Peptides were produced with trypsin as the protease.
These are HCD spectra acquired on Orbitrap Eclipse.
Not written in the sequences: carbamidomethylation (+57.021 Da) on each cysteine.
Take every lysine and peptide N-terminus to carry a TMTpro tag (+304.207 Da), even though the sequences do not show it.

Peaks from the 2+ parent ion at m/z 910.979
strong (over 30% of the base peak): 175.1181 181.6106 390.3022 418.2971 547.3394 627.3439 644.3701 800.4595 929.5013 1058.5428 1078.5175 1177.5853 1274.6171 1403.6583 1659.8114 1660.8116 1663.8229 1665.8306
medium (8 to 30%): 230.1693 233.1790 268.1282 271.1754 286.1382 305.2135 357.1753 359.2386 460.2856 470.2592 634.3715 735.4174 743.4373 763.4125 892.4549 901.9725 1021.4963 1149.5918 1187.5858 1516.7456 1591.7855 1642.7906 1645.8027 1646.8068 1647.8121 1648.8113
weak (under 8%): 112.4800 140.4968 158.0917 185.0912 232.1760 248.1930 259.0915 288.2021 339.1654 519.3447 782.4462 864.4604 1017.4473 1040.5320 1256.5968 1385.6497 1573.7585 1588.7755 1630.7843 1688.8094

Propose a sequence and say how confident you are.
LESEEEGVPSTAIR
Confidence: 99%
Runners-up: none in contention

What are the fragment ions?
y8 (800.46), y12 (1274.62), b7 (1078.52), y1 (175.12), y6 (644.37), b8 (1177.59), y13 (1403.66), b1 (418.30), y9 (929.50), y10 (1058.54), a1 (390.30), b2 (547.34), y6-NH3 (627.34), tag ion (305.21), b4 (763.41), b5 (892.45), b6 (1021.50), p-H2O++ (901.97), a8 (1149.59), PSTA internal (357.18), EGV-H2O internal (268.13), y11 (1187.59), b3 (634.37), y4 (460.29), PSTAI internal (470.26), y2-NH3 (271.18), EGV internal (286.14), y7 (743.44), a4 (735.42), y3 (359.24), y13-H2O (1385.65), y1-NH3 (158.09), a5 (864.46), a2 (519.34), y10-H2O (1040.53), EE internal (259.09), PS internal (185.09), y2 (288.20), y12-H2O (1256.60), y8-H2O (782.45)

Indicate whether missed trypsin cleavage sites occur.
There are none.

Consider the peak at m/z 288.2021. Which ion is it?
m/z 288.2021 is y2: the last 2 residues (IR), charge 1+.

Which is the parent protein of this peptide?
Cyclin-dependent kinase 1 (CDK1, P06493), residues 37 to 50.